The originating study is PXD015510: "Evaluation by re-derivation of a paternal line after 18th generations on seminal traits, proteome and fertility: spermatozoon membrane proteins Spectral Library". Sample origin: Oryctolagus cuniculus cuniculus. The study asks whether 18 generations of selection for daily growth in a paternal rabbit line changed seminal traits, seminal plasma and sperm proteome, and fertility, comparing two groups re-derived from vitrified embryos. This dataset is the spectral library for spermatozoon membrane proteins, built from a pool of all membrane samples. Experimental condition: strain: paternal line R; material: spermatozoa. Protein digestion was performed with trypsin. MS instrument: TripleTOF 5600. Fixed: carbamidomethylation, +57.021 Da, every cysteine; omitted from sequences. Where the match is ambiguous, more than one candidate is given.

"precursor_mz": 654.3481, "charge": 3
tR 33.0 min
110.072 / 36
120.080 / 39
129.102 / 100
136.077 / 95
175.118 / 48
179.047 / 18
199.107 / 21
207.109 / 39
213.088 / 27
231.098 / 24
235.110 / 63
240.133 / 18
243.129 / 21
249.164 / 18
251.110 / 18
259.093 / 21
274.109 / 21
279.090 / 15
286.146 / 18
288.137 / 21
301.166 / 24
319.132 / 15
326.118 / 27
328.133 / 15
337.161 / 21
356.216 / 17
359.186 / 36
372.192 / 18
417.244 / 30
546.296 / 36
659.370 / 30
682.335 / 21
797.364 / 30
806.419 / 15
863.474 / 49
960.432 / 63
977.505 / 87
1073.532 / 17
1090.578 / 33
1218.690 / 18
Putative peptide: LKEENEKLNGFLELER 98%
PTMs: none
Elemental formula: C86H141N23O29
Mass error: -2.1 ppm
Bonds covered: 8 of 15
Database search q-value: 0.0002
Protein's organism: Oryctolagus cuniculus
Stretches of unproven order: L1-E6, G10-F11, L14-E15
Matched peaks:
m/z 977.505: y8
m/z 863.474: y7
m/z 175.118: y1
m/z 120.080: immonium F
m/z 546.296: y4
m/z 1090.578: y9
m/z 417.244: y3
m/z 659.370: y5
m/z 286.146: y2-H2O
m/z 1218.690: y10
m/z 356.216: internal-LEL